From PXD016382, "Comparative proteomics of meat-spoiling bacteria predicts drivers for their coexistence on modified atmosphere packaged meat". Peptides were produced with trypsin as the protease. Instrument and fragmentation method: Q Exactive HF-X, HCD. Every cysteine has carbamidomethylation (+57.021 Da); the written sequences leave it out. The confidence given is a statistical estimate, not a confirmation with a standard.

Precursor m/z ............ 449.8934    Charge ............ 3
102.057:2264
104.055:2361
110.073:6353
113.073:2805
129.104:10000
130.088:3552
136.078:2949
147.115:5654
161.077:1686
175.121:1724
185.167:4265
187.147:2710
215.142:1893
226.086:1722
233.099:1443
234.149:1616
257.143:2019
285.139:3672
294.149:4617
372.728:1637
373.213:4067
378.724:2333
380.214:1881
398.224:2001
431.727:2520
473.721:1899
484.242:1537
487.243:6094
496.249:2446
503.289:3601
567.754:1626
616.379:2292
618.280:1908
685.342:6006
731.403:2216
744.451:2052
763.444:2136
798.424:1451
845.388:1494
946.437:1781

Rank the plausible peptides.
{"ENIEMTKEPEK": "99%"}

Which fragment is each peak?
102.057: a1+ | 104.055: immonium M | 129.104: y1-H2O+ | 130.088: y1-NH3+ | 147.115: y1+ | 226.086: b2-H2O+ | 373.213: y3+ | 431.727: y7++ | 484.242: y4-H2O+ | 487.243: y8-H2O++ | 496.249: y8++ | 731.403: y6+

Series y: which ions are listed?
y1, y3, y6, y7 and y8.

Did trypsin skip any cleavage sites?
Missed sites: 1, after K7.